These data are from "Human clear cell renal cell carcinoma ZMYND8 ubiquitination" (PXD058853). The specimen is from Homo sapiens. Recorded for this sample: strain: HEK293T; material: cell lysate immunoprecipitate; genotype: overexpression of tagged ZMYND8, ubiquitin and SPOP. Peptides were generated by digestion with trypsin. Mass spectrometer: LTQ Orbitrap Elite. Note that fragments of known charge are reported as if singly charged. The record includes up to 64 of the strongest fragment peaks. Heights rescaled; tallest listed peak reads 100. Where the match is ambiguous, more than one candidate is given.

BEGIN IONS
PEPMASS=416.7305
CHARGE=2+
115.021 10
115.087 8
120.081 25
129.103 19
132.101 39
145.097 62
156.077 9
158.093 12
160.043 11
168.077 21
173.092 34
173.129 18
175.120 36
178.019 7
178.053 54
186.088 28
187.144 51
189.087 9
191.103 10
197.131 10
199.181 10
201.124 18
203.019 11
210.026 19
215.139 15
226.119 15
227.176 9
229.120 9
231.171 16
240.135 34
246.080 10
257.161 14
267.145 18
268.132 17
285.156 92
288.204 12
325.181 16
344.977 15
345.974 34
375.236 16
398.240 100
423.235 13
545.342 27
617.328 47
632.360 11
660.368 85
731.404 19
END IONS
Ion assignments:
145.10,a(2)
158.09,y(1)-NH3
173.09,b(2)
175.12,y(1)
288.20,y(2)
375.24,y(3)
545.34,y(5)
660.37,y(6)
731.40,y(7)
Suggested sequence: TADGISIR (secure)
Elemental formula: C34H61N11O13 | Bonds covered: 6 of 7 | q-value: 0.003 | Protein match: DNA ligase 3 (LIG3, P49916) | Location: 796-803 | Species: Homo sapiens | Measured neutral mass: 831.446 Da | Cleavage: one end was not made by the enzyme | Residues whose order the peaks leave open: G4-I5